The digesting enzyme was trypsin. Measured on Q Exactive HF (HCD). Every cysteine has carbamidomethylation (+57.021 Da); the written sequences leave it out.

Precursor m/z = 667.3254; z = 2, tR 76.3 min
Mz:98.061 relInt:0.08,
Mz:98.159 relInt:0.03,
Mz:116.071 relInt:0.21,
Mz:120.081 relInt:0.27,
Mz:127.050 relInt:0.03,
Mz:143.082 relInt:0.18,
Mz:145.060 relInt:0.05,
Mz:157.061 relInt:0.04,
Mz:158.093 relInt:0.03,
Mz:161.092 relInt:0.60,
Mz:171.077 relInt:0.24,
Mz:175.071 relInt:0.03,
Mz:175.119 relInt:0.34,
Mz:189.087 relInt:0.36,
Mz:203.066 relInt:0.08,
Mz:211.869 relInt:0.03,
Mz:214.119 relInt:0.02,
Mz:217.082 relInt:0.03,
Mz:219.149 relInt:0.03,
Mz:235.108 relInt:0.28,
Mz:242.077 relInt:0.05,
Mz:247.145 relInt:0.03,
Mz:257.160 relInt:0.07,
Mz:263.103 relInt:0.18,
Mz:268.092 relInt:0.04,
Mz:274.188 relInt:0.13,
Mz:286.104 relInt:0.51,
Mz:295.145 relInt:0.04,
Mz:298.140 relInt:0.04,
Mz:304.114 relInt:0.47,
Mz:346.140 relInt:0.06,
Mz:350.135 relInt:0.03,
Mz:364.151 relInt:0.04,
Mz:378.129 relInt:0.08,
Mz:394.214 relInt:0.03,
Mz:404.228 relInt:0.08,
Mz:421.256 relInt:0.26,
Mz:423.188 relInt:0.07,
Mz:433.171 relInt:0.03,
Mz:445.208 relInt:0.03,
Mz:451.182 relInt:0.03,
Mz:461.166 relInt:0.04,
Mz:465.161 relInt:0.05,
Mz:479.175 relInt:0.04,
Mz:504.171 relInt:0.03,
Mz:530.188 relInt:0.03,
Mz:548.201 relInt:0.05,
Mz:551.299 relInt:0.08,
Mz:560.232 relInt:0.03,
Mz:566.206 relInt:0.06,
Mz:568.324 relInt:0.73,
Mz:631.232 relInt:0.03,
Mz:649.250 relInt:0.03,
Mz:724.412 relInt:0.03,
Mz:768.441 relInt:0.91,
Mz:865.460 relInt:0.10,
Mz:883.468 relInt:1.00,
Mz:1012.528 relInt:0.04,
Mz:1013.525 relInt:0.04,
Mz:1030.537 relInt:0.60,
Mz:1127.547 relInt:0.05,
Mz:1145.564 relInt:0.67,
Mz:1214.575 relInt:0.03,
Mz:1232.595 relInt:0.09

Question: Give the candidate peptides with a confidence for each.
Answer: TSDFDTVFFVR (99%)

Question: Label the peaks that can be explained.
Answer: 175.119 y(1), 274.188 y(2), 421.256 y(3), 568.324 y(4), 768.441 y(6), 883.468 y(7), 1030.537 y(8), 1145.564 y(9), 1232.595 y(10), 189.087 b(2), 304.114 b(3), 451.182 b(4), 566.206 b(5), 158.093 y(1)-NH3, 257.160 y(2)-NH3, 404.228 y(3)-NH3, 551.299 y(4)-NH3, 865.460 y(7)-H2O, 1012.528 y(8)-H2O, 1127.547 y(9)-H2O, 1214.575 y(10)-H2O, 171.077 b(2)-H2O, 286.104 b(3)-H2O, 433.171 b(4)-H2O, 548.201 b(5)-H2O, 649.250 b(6)-H2O, 161.092 a(2), 423.188 a(4), 175.071 internal SD-CO, 203.066 internal SD, 217.082 internal DT, 219.149 internal VF-CO, 235.108 internal DF-CO, 247.145 internal VF, 263.103 internal DF, 295.145 internal FF, 346.140 internal FDT-H2O, 350.135 internal SDF, 364.151 internal FDT, 378.129 internal DFD, 394.214 internal VFF, 465.161 internal SDFD, 479.175 internal DFDT, 120.081 imm F, 1013.525 y(8)-H2O isotope

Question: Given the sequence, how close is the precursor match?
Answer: The error is +0.9 ppm relative to the theoretical m/z of 667.3248.